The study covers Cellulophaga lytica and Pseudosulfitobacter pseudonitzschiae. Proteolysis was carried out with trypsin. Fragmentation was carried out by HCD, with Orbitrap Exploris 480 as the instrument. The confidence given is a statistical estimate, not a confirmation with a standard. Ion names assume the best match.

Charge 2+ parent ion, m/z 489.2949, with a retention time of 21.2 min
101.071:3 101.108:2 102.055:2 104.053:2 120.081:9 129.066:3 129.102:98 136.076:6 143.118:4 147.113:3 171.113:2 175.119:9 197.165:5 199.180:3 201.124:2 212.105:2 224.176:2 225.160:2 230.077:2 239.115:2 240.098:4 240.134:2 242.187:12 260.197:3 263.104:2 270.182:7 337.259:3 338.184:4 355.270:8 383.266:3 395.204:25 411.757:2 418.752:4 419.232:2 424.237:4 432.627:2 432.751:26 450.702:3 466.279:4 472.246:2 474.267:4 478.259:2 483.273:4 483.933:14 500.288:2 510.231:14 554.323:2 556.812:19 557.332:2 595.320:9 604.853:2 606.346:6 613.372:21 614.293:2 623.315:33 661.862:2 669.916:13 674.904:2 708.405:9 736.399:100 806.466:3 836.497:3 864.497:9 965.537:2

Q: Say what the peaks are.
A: y1+ = 175.119, y2+ = 338.184, y3+ = 395.204, y4+ = 510.231, y5+ = 623.315, y6+ = 736.399, y7+ = 864.497, y7++ = 432.751, b2+ = 242.187, b3+ = 355.270, y7-NH3++ = 424.237, b2-H2O+ = 224.176, b2-NH3+ = 225.160, b3-H2O+ = 337.259, imm K = 101.108, imm Y = 136.076

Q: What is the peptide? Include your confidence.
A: IKLIDGYR
Chance of being right: 99%